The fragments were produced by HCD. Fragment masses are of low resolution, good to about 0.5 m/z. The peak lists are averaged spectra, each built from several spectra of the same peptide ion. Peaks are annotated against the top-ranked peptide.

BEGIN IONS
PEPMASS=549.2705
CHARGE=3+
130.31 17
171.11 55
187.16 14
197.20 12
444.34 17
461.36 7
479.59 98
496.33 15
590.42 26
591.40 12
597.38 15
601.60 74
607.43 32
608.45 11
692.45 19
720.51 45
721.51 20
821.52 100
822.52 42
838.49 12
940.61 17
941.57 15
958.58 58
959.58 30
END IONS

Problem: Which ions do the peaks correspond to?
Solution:
m/z 607.43: y6
m/z 720.51: y7
m/z 821.52: y8
m/z 958.58: y9
m/z 601.60: y11++
m/z 187.16: y2-NH3
m/z 461.36: y5-H2O
m/z 590.42: y6-NH3
m/z 940.61: y9-H2O
m/z 479.59: y9++ or y5
m/z 591.40: y6-NH3 isotope
m/z 608.45: y6 isotope
m/z 721.51: y7 isotope
m/z 822.52: y8 isotope
m/z 959.58: y9 isotope

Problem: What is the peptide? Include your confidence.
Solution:
1. SEIDGWHTIQFAGGK [99%]